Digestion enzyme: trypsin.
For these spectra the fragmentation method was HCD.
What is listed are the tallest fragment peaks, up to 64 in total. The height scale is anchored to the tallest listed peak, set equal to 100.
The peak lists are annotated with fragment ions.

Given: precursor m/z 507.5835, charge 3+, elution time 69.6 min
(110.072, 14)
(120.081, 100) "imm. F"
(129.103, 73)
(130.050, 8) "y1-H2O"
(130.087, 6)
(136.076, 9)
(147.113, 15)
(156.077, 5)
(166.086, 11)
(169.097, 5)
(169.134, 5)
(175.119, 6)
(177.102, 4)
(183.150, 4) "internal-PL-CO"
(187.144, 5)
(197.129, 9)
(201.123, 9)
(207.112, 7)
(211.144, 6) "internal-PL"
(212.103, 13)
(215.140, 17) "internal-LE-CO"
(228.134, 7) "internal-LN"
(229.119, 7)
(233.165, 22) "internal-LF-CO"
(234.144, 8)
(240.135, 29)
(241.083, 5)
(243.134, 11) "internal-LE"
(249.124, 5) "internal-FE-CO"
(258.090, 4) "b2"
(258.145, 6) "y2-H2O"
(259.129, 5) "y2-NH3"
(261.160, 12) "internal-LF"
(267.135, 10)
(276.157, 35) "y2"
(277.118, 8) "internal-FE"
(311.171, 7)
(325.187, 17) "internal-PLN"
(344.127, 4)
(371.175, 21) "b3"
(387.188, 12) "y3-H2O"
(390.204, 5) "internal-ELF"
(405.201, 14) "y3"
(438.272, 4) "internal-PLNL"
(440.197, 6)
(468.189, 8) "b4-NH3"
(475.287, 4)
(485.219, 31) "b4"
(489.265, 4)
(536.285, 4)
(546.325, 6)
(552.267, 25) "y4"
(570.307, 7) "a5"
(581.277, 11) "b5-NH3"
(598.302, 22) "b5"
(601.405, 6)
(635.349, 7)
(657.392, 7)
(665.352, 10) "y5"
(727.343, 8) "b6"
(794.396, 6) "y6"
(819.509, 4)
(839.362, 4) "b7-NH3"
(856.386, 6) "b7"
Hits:
#1 C[Carbamidomethyl]PLNLEELFEKE (99%)
Modifications: carbamidomethylation on C1
Calculated mass: 1519.7228 Da
Precursor error: +3.8 ppm
Intensity explained: 59%
Bonds covered: 9 of 11
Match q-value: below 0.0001
Order not shown by the fragments: C1-P2, K11-E12